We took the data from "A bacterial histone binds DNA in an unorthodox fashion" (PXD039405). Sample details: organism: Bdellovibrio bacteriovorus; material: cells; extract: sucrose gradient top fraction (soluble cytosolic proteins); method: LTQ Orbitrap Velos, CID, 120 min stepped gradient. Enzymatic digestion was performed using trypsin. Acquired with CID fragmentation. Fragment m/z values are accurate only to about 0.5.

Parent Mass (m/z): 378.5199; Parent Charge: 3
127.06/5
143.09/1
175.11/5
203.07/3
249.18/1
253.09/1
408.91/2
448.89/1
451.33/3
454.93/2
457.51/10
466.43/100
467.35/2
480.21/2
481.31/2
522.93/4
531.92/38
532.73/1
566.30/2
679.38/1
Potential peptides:
1. AMDHLDLYR (0.99)
PTMs: none | Precursor mass error: +3.8 ppm | Share of listed intensity explained: 88% | Backbone bonds with an ion: 7 of 8 | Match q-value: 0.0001 | Species: Bdellovibrio bacteriovorus | Precursor neutral mass: 1132.538 Da | Order not fixed by the main ion series: L7-Y8
Peaks accounted for:
127.06/5 [?]
143.09/1 [?]
175.11/5 [?]
203.07/3 [b2]
249.18/1 [?]
253.09/1 [?]
408.91/2 [y6^2+]
448.89/1 [?]
451.33/3 [y3]
454.93/2 [?]
457.51/10 [y7-H2O^2+]
466.43/100 [y7^2+]
467.35/2 [?]
480.21/2 [b8^2+]
481.31/2 [?]
522.93/4 [y8-H2O^2+]
531.92/38 [y8^2+]
532.73/1 [?]
566.30/2 [y4]
679.38/1 [y5]